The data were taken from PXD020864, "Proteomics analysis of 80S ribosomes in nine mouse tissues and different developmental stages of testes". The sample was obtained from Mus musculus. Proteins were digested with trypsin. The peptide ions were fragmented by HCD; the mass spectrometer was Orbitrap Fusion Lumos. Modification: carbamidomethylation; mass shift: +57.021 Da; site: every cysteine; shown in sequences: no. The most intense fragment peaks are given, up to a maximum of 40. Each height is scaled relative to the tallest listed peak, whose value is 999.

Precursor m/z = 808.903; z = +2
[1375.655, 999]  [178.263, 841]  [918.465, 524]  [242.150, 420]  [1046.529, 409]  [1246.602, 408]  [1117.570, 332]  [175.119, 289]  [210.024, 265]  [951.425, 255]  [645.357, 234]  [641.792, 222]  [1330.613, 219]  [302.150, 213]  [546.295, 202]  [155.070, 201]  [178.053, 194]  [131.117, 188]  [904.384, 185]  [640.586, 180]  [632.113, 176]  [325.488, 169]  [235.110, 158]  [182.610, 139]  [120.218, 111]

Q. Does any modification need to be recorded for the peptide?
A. None to report.

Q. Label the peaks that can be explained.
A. 175.119 y1, 546.295 y4, 645.357 y5, 918.465 y7, 1046.529 y8, 1117.570 y9, 1246.602 y10, 1375.655 y11, 242.150 b2

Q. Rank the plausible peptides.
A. IQEEAQCLVEELR
Posterior probability: 0.99

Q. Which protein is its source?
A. Cytochrome P450 2B10 (Cyp2b10, P12791), residues 146 to 158.

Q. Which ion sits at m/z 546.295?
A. The m/z 546.295 peak is y4, meaning the last 4 residues (EELR), charge 1+.

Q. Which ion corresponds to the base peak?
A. Peak at m/z 1375.655, assigned y11: the last 11 residues (EEAQCLVEELR), charge 1+.